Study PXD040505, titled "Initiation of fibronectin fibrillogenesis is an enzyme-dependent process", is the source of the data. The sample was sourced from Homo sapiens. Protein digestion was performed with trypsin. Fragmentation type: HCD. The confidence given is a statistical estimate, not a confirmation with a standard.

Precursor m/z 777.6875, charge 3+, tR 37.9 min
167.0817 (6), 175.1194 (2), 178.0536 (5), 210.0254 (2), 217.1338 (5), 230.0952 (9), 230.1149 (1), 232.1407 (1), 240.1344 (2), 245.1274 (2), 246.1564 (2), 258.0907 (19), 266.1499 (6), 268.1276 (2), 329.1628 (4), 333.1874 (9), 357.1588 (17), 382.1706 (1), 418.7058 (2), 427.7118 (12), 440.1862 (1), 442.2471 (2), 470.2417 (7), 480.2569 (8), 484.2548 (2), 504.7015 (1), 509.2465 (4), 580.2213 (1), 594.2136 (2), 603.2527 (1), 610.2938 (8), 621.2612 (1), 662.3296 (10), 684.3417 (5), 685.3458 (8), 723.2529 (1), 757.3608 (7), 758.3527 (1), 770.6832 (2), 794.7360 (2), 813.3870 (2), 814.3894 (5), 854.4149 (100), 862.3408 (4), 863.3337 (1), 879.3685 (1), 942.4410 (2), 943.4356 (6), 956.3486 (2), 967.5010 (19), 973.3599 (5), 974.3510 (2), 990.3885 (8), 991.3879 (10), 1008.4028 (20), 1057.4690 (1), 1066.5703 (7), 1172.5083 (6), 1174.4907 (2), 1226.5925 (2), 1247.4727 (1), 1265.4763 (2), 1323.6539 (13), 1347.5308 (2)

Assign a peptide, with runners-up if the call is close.
QTYGGNSNGEPC[Carbamidomethyl]VLPFTYNGR (confidence 99%)

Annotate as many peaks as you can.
{"854.4149": "y7", "1008.4028": "b10", "258.0907": "internal-PC[Carbamidomethyl]", "967.5010": "y8", "357.1588": "internal-PC[Carbamidomethyl]V", "1323.6539": "y11", "427.7118": "y7++", "662.3296": "y11++", "230.0952": "internal-PC[Carbamidomethyl]-CO", "990.3885": "b10-H2O", "610.2938": "y5", "757.3608": "y6", "1066.5703": "y9", "470.2417": "internal-PC[Carbamidomethyl]VL", "217.1338": "internal-PF-CO", "509.2465": "y4", "862.3408": "b9-NH3", "175.1194": "y1", "1265.4763": "b12", "484.2548": "y8++", "418.7058": "y7-H2O++", "245.1274": "internal-PF", "1226.5925": "y10", "1347.5308": "b13-NH3", "230.1149": "b2", "621.2612": "b6", "1247.4727": "b12-H2O", "603.2527": "b6-H2O", "879.3685": "b9", "232.1407": "y2"}

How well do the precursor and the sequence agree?
The calculated m/z comes out at 777.6868, for an error of +0.9 ppm.

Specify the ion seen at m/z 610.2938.
m/z 610.2938 = y5; the last 5 residues (TYNGR), charge 1+.